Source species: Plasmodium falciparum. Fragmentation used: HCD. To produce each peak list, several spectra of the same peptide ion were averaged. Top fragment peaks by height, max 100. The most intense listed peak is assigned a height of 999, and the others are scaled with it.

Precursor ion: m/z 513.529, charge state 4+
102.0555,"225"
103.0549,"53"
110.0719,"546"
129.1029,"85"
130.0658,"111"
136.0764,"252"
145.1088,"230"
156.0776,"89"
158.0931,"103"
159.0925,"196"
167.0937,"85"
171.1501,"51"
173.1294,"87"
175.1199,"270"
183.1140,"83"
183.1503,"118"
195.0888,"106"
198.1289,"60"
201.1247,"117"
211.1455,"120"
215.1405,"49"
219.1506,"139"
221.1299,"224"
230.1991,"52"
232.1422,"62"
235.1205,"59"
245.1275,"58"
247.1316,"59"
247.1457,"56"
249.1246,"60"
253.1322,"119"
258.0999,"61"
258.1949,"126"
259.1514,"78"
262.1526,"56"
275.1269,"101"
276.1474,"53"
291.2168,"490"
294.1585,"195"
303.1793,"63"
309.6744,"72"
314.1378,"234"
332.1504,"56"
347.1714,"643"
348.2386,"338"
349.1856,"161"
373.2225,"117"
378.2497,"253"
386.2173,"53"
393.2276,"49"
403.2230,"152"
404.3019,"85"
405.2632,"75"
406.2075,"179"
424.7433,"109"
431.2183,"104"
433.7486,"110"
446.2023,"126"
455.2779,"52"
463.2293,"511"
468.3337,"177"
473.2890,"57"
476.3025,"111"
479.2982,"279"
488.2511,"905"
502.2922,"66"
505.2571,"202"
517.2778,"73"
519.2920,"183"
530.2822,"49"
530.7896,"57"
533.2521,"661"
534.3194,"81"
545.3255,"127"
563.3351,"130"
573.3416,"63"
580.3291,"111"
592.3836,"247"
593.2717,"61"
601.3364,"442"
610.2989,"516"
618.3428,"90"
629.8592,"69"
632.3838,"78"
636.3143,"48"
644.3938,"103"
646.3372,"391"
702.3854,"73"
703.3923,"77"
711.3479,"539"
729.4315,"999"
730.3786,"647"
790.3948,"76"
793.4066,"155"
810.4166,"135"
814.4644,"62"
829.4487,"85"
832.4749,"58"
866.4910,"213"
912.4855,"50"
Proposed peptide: (itraq4)-SDWIFVVGHHPLISSGR
Estimated confidence: 99%
Mods: an iTRAQ 4-plex tag on the N-terminus
Molecular formula: C92[13C]3H143N26[15N]O24
Theoretical neutral mass: 2050.0870 Da
Bond coverage: 13 of 16
Residues whose order the peaks leave open: G8-H9, S14-G16
Identified fragments: y1+ = 175.12, y4+ = 406.21, y5+ = 519.29, y6+ = 632.38, y7+ = 729.43, y8+ = 866.49, y8++ = 433.75, y10++ = 530.79, y11++ = 580.33, y12++ = 629.86, y13++ = 703.39, b1+ = 232.14, b2+ = 347.17, b3+ = 533.25, b4+ = 646.34, b5+ = 793.41, y1-NH3+ = 158.09, y8-H2O++ = 424.74, a3+ = 505.26, a4+ = 618.34, VGH internal = 294.16, GHH internal = 332.15, VVGH internal = 393.23, VGHH internal = 431.22, imm. H = 110.07, imm. W = 159.09, whole tag = 145.11